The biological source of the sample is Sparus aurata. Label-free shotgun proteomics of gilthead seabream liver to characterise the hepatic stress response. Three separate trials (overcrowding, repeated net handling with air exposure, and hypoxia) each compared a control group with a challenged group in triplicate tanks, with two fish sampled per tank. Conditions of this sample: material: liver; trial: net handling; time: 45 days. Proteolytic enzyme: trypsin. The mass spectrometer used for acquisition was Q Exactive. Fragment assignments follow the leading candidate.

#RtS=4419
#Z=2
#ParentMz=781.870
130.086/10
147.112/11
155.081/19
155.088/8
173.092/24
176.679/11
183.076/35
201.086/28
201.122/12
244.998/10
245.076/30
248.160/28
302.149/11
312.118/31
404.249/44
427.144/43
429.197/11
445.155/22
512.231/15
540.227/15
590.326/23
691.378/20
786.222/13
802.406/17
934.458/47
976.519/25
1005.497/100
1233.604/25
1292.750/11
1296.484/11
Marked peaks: 1005.50 (y9), 934.46 (y8), 404.25 (y4), 427.14 (b4-H2O), 183.08 (b2-H2O), 312.12 (b3-H2O), 245.08 (int ED), 248.16 (y2), 201.09 (b2), 1233.60 (y11), 173.09 (a2), 590.33 (y5), 445.16 (b4), 691.38 (y6), 802.41 (y7-H2O), 540.23 (b5-H2O), 201.12 (int VT), 147.11 (y1), 429.20 (int AEDI), 130.09 (y1-NH3)
Assignment: EAEDIANETWGVTK (secure)
Molecular formula: C67H103N17O26; Calculated monoisotopic mass: 1561.7260 Da; Intensity explained: 81%; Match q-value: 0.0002; Precursor neutral mass: 1561.725 Da